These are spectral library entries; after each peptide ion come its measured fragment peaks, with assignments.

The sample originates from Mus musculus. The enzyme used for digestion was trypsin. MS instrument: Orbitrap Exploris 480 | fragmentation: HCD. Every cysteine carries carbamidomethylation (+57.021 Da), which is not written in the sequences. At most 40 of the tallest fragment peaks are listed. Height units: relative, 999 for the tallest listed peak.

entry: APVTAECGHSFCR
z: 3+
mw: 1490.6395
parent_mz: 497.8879
msms:
  110.071: 85  # imm H
  129.102: 89
  136.076: 78
  141.102: 364  # a2+
  145.097: 95  # internal TA-CO
  147.113: 77
  169.097: 365  # b2+
  169.134: 426  # internal PV-CO
  173.093: 125  # internal TA
  173.129: 287  # internal VT-CO
  175.119: 111  # y1+
  185.093: 62
  197.129: 165  # internal PV
  201.124: 156  # internal VT
  215.140: 67
  439.716: 60
  462.183: 186  # y7++
  468.205: 117
  474.208: 290  # y12+++
  488.242: 59
  517.700: 104  # y8-H2O++
  526.706: 173  # y8++
  562.225: 308  # y9++
  569.251: 253  # y4+
  603.743: 148  # y10-H2O++
  612.748: 999  # y10++
  653.296: 112
  653.780: 71
  662.283: 428  # y11++
  666.305: 101
  706.309: 129  # y5+
  710.814: 55  # y12++
  711.303: 66
  751.346: 168
  763.331: 183  # y6+
  795.344: 228
  880.385: 86
  923.364: 215  # y7+
  1052.408: 147  # y8+
  1123.435: 113  # y9+
Confidence: 99%

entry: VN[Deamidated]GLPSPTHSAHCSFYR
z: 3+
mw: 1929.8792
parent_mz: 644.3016
msms:
  110.071: 124  # imm H
  129.103: 150
  143.118: 66
  175.119: 84  # y1+
  185.093: 48  # internal PS
  187.109: 51  # a2+
  215.103: 162  # b2+
  272.125: 566  # b3+
  286.141: 48  # internal N[Deamidated]GL
  339.203: 99
  357.213: 180
  516.234: 92
  582.751: 106  # y9++
  616.389: 40
  620.792: 46
  626.354: 158
  633.288: 44
  672.800: 64  # y11-H2O++
  678.318: 61
  681.804: 519  # y11++
  725.320: 206  # y12++
  730.309: 148
  732.315: 62  # y5+
  735.829: 56
  753.454: 42
  764.839: 109  # y13-H2O++
  765.343: 121  # y13-NH3++
  773.847: 999  # y13++
  785.359: 60
  817.387: 68
  818.383: 76
  833.424: 58
  858.901: 93  # y15++
  869.378: 63  # y6+
  916.408: 89  # y16++
  916.925: 94
  940.416: 81  # y7+
  1027.443: 131  # y8+
  1164.504: 58  # y9+
  1362.592: 41  # y11+
Confidence: 98%